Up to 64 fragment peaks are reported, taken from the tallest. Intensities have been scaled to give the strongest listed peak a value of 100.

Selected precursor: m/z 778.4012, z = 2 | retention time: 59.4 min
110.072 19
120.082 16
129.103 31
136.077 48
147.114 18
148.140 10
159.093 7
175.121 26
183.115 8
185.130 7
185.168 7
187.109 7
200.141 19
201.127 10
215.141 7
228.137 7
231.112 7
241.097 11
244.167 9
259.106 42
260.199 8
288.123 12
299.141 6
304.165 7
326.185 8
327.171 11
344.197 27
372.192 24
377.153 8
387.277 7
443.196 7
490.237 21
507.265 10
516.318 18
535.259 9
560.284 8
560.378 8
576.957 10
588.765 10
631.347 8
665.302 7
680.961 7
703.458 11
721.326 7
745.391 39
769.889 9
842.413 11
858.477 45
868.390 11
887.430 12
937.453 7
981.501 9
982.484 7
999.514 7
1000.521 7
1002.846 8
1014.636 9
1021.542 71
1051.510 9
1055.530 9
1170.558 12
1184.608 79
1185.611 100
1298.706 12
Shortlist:
* GSNIYYINDEIVR 0.99
Molecular formula: C69H106N18O23
Theoretical neutral mass: 1554.7678 Da
Precursor mass error: +12.9 ppm
Bonds covered: 9 of 12
Observed mass: 1554.788 Da
Order not fixed by the main ion series: G1-N3, I11-V12
Fragment assignments:
110.072 19 none
120.082 16 none
129.103 31 none
136.077 48 Imm-Y
147.114 18 none
148.140 10 none
159.093 7 none
175.121 26 y1
183.115 8 none
185.130 7 none
185.168 7 none
187.109 7 none
200.141 19 internal NI-CO
201.127 10 none
215.141 7 none
228.137 7 internal NI
231.112 7 a3
241.097 11 b3-H2O
244.167 9 none
259.106 42 b3
260.199 8 none
288.123 12 none
299.141 6 none
304.165 7 none
326.185 8 none
327.171 11 none
344.197 27 a4
372.192 24 b4
377.153 8 none
387.277 7 y3
443.196 7 none
490.237 21 none
507.265 10 a5
516.318 18 y4
535.259 9 b5
560.284 8 none
560.378 8 none
576.957 10 none
588.765 10 none
631.347 8 y5
665.302 7 none
680.961 7 none
703.458 11 none
721.326 7 none
745.391 39 y6
769.889 9 precursor-NH3++
842.413 11 none
858.477 45 y7
868.390 11 none
887.430 12 none
937.453 7 none
981.501 9 none
982.484 7 none
999.514 7 none
1000.521 7 none
1002.846 8 none
1014.636 9 none
1021.542 71 y8
1051.510 9 none
1055.530 9 none
1170.558 12 none
1184.608 79 y9
1185.611 100 y9 13C
1298.706 12 none

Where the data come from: The digesting enzyme was trypsin. Fragmentation by HCD; spectra measured on Orbitrap Fusion.